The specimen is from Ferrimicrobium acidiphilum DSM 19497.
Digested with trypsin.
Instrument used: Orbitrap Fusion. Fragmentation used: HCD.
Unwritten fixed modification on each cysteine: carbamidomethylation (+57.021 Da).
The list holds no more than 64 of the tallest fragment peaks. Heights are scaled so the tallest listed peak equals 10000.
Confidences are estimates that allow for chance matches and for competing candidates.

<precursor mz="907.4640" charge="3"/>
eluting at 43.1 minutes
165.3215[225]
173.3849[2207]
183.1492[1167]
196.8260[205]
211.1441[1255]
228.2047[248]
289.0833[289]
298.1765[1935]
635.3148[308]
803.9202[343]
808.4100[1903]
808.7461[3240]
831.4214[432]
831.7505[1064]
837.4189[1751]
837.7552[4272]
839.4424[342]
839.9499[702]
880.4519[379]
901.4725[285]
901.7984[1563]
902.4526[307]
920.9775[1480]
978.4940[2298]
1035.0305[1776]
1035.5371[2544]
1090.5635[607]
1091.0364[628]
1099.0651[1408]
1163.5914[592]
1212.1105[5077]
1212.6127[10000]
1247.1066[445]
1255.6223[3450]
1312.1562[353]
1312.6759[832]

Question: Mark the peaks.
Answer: y6 831.42, y13^2 803.92, y14^2 +A 839.44, y15^2 +Y 920.98, y16^2 +D 978.49, y17^2 +I 1035.03, y18^2 +Q 1099.07, y19^2 +E 1163.59, y20^2 +P 1212.11, y20^3 808.41, y21^2 +S 1255.62, y21^3 837.42, y22^2 +L 1312.16, b2 +PL 211.14, b3 +S 298.18, b8 880.45, y8-NH3 1090.56, y21-NH3^2 1247.11, b6-NH3 635.31, a2 183.15, parent-H2O^3 901.47, parent-NH3^3 901.80, y20^3 isotope 808.75, y21^3 isotope 837.76, y17^2 isotope 1035.54, y20^2 isotope 1212.61

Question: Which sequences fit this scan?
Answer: PLSPEQIDYAATDVLYLEELERR (0.99)